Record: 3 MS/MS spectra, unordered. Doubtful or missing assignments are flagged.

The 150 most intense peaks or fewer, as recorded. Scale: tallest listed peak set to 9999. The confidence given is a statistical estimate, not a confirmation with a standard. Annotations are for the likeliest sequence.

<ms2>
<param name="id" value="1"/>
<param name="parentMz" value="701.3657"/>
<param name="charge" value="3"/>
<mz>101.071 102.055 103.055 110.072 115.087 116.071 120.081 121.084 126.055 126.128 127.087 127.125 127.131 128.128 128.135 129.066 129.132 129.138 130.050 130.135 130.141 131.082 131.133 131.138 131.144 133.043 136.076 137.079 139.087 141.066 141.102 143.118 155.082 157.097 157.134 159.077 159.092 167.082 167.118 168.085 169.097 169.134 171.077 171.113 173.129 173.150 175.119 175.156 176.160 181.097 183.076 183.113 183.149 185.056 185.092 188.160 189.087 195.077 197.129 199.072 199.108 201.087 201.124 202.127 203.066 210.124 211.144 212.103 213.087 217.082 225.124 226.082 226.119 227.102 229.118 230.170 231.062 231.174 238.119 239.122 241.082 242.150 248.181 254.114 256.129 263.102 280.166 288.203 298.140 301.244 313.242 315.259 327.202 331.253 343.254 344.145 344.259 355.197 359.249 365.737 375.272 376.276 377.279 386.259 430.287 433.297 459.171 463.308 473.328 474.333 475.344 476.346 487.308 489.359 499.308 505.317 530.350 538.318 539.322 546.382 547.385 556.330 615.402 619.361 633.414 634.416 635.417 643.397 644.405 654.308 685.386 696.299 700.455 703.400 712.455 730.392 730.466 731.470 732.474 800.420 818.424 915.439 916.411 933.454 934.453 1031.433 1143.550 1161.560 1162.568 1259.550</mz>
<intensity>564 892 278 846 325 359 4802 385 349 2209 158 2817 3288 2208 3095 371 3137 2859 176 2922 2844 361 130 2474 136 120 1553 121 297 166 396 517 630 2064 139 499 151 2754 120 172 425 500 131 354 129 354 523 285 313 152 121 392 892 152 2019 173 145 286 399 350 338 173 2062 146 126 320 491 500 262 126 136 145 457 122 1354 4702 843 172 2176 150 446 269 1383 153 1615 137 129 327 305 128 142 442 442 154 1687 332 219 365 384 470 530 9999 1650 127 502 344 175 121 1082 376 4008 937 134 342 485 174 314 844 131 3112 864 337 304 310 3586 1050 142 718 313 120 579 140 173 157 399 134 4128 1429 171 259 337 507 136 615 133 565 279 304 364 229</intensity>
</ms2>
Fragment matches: 376.276: y1; 475.344: y2; 546.382: y3; 633.414: y4; 730.466: y5; 365.737: y5^2+; 343.254: b1; 430.287: b2; 654.308: b4; 1031.433: b7; 1259.550: b9; 359.249: y1-NH3; 615.402: y4-H2O; 712.455: y5-H2O; 499.308: b3-H3PO4; 556.330: b4-H3PO4; 703.400: b5-H3PO4; 818.424: b6-H3PO4; 933.454: b7-H3PO4; 1161.560: b9-H3PO4; 315.259: a1; 131.082: internal SA-CO; 141.066: internal SA-H2O; 143.118: internal AV-CO; 157.097: internal PS-CO; 159.077: internal SA; 167.082: internal PS-H2O; 171.113: internal AV; 183.149: internal LP-CO; 185.092: internal PS; 201.124: internal DI-CO; 203.066: internal DD-CO; 211.144: internal LP; 229.118: internal DI; 231.062: internal DD; 238.119: internal PSA-H2O; 256.129: internal PSA; 263.102: internal FD; 344.145: internal DDI; 355.197: internal PSAV; 459.171: internal DDID; 120.081: imm. F; 230.170: whole tag; 126.128: reporter ion; 127.125: reporter ion; 127.131: reporter ion; 128.128: reporter ion; 128.135: reporter ion; 129.132: reporter ion; 129.138: reporter ion; 130.135: reporter ion; 130.141: reporter ion; 131.133: reporter ion; 131.138: reporter ion; 131.144: reporter ion; 121.084: imm. F isotope; 168.085: internal PS-H2O isotope; 202.127: internal DI-CO isotope; 231.174: whole tag isotope; 239.122: internal PSA-H2O isotope; 344.259: b1 isotope; 377.279: y1 isotope; 476.346: y2 isotope; 547.385: y3 isotope; 634.416: y4 isotope; 635.417: y4 2nd isotope; 731.470: y5 isotope; 732.474: y5 2nd isotope; 934.453: b7-H3PO4 isotope; 1162.568: b9-H3PO4 isotope
Putative IDs:
1. (tmt)-LSS(ph)GFDDIDLPSAVK(tmt) 95%
Formula: C85[13C]8H151N18[15N]2O32P
Matched intensity: 78%

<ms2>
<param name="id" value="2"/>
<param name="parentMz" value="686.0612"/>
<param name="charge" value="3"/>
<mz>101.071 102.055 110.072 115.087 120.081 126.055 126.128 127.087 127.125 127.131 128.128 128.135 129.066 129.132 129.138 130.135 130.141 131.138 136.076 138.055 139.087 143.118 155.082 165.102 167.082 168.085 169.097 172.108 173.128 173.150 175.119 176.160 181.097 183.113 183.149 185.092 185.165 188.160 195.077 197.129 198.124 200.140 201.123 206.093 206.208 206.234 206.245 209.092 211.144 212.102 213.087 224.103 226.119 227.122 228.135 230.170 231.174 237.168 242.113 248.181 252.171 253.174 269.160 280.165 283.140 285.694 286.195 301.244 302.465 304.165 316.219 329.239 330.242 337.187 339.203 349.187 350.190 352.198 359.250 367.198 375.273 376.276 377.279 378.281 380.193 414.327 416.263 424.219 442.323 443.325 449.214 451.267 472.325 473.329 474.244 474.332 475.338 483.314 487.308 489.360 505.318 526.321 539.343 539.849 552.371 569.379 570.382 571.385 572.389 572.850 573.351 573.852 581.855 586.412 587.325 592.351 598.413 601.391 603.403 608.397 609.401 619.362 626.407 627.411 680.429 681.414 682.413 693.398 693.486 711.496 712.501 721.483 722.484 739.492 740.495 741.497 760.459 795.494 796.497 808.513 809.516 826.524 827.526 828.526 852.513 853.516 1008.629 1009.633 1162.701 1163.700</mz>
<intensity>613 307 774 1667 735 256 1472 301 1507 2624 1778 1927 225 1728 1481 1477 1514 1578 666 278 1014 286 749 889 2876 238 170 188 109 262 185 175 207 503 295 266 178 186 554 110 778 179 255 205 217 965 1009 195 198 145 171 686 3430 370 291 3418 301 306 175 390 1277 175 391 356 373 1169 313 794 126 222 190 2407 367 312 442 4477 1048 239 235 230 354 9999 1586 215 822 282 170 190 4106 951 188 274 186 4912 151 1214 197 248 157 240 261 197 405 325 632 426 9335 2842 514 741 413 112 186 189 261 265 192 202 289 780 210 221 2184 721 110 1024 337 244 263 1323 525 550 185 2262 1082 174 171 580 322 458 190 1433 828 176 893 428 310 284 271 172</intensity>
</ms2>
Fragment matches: nothing assigned
Putative IDs: no confident match

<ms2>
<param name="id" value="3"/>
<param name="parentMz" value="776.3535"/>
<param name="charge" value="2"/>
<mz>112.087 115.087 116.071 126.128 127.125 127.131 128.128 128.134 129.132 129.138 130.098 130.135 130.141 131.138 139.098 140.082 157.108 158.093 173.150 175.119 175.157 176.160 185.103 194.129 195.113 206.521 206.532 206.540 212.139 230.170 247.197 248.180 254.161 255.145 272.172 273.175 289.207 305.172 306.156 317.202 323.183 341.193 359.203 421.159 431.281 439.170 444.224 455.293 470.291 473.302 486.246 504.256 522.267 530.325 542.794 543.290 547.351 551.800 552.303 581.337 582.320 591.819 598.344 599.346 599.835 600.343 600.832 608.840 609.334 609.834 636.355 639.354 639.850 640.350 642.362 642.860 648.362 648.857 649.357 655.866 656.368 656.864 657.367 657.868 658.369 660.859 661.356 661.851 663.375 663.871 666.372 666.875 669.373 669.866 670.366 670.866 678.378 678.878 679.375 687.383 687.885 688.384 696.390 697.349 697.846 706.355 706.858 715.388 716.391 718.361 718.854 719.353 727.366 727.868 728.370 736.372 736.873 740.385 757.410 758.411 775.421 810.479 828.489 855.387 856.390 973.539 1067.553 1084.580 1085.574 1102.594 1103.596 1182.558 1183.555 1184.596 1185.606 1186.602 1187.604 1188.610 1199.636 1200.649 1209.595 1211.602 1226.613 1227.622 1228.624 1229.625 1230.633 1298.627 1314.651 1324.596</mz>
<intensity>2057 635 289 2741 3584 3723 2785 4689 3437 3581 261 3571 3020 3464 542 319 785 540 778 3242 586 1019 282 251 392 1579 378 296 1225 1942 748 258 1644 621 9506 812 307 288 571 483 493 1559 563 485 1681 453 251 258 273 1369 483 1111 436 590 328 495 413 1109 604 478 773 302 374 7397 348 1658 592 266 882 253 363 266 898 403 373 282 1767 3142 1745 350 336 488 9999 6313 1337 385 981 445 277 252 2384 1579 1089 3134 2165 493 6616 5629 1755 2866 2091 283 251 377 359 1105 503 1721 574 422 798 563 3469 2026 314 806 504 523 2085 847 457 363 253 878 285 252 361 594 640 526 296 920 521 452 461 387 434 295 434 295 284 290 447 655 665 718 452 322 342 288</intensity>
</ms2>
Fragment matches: 175.119: y1; 272.172: y2; 439.170: y3; 855.387: y6; 317.202: b1; 473.302: b2; 530.325: b3; 157.108: y1-H2O; 158.093: y1-NH3; 254.161: y2-H2O; 255.145: y2-NH3; 341.193: y3-H3PO4; 421.159: y3-H2O; 504.256: y4-H3PO4; 757.410: y6-H3PO4; 455.293: b2-H2O; 599.346: b4-H3PO4; 1182.558: b8-H3PO4; 289.207: a1; 727.366: prec-H3PO4^2+; 112.087: imm. R-NH3; 230.170: whole tag; 126.128: reporter ion; 127.125: reporter ion; 127.131: reporter ion; 128.128: reporter ion; 128.134: reporter ion; 129.132: reporter ion; 129.138: reporter ion; 130.135: reporter ion; 130.141: reporter ion; 131.138: reporter ion; 273.175: y2 isotope; 600.343: b4-H3PO4 isotope; 727.868: prec-H3PO4^2+ isotope; 728.370: prec-H3PO4^2+ 2nd isotope; 758.411: y6-H3PO4 isotope; 856.390: y6 isotope; 1183.555: b8-H3PO4 isotope
Putative IDs:
1. (tmt)-SRGS(ph)PRYS(ph)PR 99%
Formula: C56[13C]4H101N20[15N]O23P2
Matched intensity: 45%

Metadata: The sample derives from Homo sapiens. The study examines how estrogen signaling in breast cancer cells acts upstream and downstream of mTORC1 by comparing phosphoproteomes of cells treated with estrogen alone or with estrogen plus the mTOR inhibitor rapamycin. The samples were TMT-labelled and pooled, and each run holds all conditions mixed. Spectra were acquired on Q Exactive.